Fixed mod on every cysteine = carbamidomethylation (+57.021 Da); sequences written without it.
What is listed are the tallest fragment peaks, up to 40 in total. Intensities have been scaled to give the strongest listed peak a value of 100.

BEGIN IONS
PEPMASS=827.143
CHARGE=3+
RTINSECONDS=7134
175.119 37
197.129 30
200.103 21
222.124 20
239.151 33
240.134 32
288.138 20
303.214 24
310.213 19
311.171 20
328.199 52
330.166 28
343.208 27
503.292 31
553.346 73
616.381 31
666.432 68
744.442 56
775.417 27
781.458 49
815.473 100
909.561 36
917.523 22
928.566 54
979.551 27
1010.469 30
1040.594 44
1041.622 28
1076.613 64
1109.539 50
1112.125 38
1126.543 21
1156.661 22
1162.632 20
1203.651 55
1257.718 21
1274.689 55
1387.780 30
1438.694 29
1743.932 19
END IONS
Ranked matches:
* KQAPVLVENLLAYMKDLPLPAR [high]
Modifications: none
Elemental formula: C114H191N29O30S
Intensity explained: 57%
Protein: FAD/NAD(P)-binding domain-containing protein (MXAN_0181, Q1DFV9)
Position in protein: 358-379
Organism: Myxococcus xanthus
Order not fixed by the main ion series: K1-Q2, P4-V7, E8-N9, P18-L19, P20-A21
Ion assignments:
m/z 175.119: y1
m/z 343.208: y3
m/z 553.346: y5
m/z 666.432: y6
m/z 781.458: y7
m/z 909.561: y8
m/z 1040.594: y9
m/z 1203.651: y10
m/z 1274.689: y11
m/z 1387.780: y12
m/z 1743.932: y15
m/z 1076.613: y19(2+)
m/z 1112.125: y20(2+)
m/z 328.199: b3
m/z 979.551: b9
m/z 239.151: b2-18
m/z 240.134: b2-17
m/z 311.171: b3-17
m/z 197.129: int. PV
m/z 200.103: int. QA
m/z 310.213: int. PVL
Looks chimeric with: GVTDCLGHVAVLTDLLAQLAERK (3+, m/z 827.12): y2 303.214, y4 503.292, y5 616.381, y7 815.473, b10 1010.469, b11 1109.539, y10 1156.661, y11 1257.718, b14 1438.694

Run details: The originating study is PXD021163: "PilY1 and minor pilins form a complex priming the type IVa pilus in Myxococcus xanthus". Organism of origin: Myxococcus xanthus DK 1622. Conditions of this sample: strain: DK1622 derivative. Digestion of the proteins employed trypsin. For these measurements the instrument was Q Exactive.